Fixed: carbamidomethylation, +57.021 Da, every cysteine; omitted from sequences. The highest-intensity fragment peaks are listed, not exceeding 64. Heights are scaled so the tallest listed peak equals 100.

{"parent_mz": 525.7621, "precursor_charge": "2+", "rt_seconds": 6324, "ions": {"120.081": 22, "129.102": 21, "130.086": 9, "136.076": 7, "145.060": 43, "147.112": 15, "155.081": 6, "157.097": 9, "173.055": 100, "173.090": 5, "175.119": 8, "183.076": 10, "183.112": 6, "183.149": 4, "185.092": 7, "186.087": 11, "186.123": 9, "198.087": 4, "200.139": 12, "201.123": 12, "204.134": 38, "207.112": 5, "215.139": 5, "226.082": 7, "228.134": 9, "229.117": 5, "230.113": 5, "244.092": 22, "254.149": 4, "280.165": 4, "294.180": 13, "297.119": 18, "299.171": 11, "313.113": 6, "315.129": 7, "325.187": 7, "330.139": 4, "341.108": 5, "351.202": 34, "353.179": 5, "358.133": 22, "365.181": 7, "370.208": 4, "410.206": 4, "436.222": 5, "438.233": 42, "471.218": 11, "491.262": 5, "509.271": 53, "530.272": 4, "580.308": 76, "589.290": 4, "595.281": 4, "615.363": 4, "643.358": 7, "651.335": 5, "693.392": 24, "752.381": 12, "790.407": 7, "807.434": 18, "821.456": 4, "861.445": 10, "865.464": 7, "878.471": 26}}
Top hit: [+43.0058]-EANLAASFGK
Assignment confidence: near certain, 99%
Other possibilities: none close
Chemical formula: C45H71N13O16 | Error: -4.3 ppm | Matched intensity: 75% | Protein match: Dihydrolipoyl dehydrogenase, mitochondrial (DLD, P09622) | Protein positions: 496-505 | Species: Homo sapiens | Measured neutral mass: 1049.510 Da | Residues the ladder does not order: none
Ions assigned: 120.081 imm F, 129.102 y1-H2O, 130.086 y1-NH3, 145.060 a1, 147.112 y1, 173.055 b1, 186.087 AN internal, 186.123 y2-H2O, 200.139 NL-CO internal, 204.134 y2, 226.082 b2-H2O, 228.134 NL internal, 230.113 AAS internal, 244.092 b2, 299.171 ANL internal, 330.139 a3, 341.108 b3-NH3, 351.202 y3, 358.133 b3, 370.208 ANLA internal, 438.233 y4, 471.218 b4, 491.262 y5-H2O, 509.271 y5, 580.308 y6, 595.281 b6-H2O, 693.392 y7, 790.407 y8-NH3, 807.434 y8, 861.445 y9-NH3, 878.471 y9

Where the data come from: The sample was obtained from Homo sapiens. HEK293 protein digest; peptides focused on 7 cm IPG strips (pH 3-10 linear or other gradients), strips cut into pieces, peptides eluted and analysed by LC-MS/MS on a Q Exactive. Sample conditions: run type: fraction series; strain: HEK293; material: cells; dose: 250 µg peptide; fraction: 02. Proteins were proteolysed with trypsin. Fragment ions were generated by HCD.